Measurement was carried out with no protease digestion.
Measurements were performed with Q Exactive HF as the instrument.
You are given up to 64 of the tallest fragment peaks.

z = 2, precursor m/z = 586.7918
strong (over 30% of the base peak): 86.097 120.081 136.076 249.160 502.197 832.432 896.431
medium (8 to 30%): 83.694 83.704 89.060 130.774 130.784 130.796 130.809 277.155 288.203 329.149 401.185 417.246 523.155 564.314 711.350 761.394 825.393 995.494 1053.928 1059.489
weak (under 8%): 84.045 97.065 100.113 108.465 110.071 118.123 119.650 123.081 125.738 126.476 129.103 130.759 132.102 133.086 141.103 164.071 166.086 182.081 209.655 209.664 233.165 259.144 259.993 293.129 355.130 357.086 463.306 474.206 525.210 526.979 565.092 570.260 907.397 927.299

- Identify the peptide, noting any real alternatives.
  LYANM(ox)FERL (99%)

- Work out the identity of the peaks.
  imm(Y) 136.076
a2 249.160
y7 896.431
imm(L/I) 86.097
y7-CH4SO 832.432
imm(F) 120.081
b2 277.155
y6 825.393
y6-CH4SO 761.394
y4 564.314
y2 288.203
y8 1059.489
y8-CH4SO 995.494
y5 711.350
y3 417.246
y1 132.102
b2-H2O 259.144
imm(E-H2O) 84.045

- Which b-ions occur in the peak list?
  b2.

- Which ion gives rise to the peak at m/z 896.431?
  The ion at m/z 896.431 is y7, corresponding to the last 7 residues (ANMFERL), charge 1+.

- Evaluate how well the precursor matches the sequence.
  Theoretical m/z 586.7921; mass error -0.5 ppm.